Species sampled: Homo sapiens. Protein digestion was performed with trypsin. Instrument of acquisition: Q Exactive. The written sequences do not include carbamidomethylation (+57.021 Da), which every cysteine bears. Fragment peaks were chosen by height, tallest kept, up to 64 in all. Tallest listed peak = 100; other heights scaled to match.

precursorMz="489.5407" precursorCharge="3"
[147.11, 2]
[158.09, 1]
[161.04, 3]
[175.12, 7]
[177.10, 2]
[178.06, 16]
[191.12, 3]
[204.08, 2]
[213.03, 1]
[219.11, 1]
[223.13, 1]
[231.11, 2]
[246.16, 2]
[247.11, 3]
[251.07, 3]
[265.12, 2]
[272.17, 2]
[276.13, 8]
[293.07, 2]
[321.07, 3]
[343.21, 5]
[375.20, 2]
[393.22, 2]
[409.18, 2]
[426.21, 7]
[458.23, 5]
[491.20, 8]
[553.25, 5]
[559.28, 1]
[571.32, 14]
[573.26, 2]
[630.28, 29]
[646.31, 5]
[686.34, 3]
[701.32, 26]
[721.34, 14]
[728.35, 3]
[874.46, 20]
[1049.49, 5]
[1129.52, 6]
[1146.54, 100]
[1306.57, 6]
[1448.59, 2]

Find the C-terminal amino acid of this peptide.
Arginine [R].

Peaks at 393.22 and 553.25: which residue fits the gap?
The separation is 160.03, consistent with cysteine (C) with carbamidomethylation at residue mass 160.03.

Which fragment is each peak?
y10 = 1146.54, y6 = 721.34, internal PGRD = 426.21, y1 = 175.12, y11 = 1306.57, y10-NH3 = 1129.52, y9 = 1049.49, y4 = 553.25, internal FA-CO = 191.12, b2 = 321.07, y3 = 393.22, y2 = 246.16, a2 = 293.07, internal FA = 219.11, y1-NH3 = 158.09

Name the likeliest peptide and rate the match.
{"CCPGRDPACFAR": 0.99}